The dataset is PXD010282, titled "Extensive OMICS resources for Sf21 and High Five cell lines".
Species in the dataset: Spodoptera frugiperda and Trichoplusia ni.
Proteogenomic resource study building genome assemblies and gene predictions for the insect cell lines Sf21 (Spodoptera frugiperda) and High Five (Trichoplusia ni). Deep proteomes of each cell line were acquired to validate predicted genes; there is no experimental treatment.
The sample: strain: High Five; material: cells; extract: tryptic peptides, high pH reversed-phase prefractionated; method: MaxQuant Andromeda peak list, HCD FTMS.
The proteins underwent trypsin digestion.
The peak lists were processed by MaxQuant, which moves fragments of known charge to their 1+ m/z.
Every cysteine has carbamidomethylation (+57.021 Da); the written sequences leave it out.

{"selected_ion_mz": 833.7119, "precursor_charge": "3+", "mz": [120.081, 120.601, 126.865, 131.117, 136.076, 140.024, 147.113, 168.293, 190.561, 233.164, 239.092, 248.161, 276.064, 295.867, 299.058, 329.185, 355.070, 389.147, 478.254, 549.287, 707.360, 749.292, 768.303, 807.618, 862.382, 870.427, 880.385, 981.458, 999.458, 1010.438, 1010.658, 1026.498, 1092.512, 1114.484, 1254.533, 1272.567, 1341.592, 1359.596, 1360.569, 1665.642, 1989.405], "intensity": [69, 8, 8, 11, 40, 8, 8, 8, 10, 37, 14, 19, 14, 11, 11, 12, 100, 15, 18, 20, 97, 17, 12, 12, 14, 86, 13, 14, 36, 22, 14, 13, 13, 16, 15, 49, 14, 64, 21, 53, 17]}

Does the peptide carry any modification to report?
No, none to report.

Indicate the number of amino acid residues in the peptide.
It contains 22 residues.

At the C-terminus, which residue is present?
Lysine, K.

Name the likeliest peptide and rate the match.
LCDYNTLFISGTDEYGTATETK [99%]

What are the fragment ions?
y7 (707.360), y8 (870.427), F immonium (120.081), y13 (1359.596), y12 (1272.567), Y immonium (136.076), y9 (999.458), b8-NH3 (1010.438), y5 (549.287), y2 (248.161), y4 (478.254), b6-H2O (749.292), y10 (1114.484), b3 (389.147), y12-H2O (1254.533), y13-H2O (1341.592), internal CD (276.064), b7-H2O (862.382), y9-H2O (981.458), b7 (880.385), internal NTL (329.185), y1 (147.113)